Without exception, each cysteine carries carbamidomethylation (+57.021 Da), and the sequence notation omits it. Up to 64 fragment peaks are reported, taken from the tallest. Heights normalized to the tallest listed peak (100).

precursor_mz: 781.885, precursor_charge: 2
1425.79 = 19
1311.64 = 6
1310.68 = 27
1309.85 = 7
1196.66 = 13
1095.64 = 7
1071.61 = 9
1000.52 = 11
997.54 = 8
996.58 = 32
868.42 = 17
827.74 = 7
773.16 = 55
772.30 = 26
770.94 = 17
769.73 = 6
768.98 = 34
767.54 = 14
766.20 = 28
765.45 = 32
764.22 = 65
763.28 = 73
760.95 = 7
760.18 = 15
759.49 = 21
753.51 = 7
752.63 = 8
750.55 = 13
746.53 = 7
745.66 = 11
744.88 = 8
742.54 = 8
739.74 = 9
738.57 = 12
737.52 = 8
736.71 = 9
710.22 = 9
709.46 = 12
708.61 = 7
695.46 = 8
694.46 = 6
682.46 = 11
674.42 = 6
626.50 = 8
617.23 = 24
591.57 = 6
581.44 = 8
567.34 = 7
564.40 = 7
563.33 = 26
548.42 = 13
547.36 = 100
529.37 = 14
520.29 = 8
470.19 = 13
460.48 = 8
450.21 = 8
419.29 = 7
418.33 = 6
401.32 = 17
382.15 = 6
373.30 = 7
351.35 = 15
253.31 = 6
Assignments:
  682.46 y5
  868.42 y6
  996.58 y7
  1095.64 y8
  1196.66 y9
  1310.68 y10
  1425.79 y11
  253.31 b2
  567.34 b5
  695.46 b6
  450.21 b4-18
  773.16 precursor-18^2+
  997.54 y7 isotope
  1311.64 y10 isotope
Matches:
  HDNTVQWLAMWR(+6): almost certain
Intensity explained: 22%; Backbone bonds with an ion: 7 of 11; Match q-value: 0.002; Measured neutral mass: 1561.755 Da; Order not shown by the fragments: L8-R12

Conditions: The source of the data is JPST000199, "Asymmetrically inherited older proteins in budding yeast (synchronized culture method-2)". The specimen is from Saccharomyces cerevisiae. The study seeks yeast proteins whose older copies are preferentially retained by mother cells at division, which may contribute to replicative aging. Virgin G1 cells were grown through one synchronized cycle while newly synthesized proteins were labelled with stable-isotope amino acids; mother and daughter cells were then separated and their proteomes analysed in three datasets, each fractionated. The protease used was trypsin. Source instrument: LTQ Orbitrap. Fragments were measured at unit resolution, so match them within 0.5 m/z.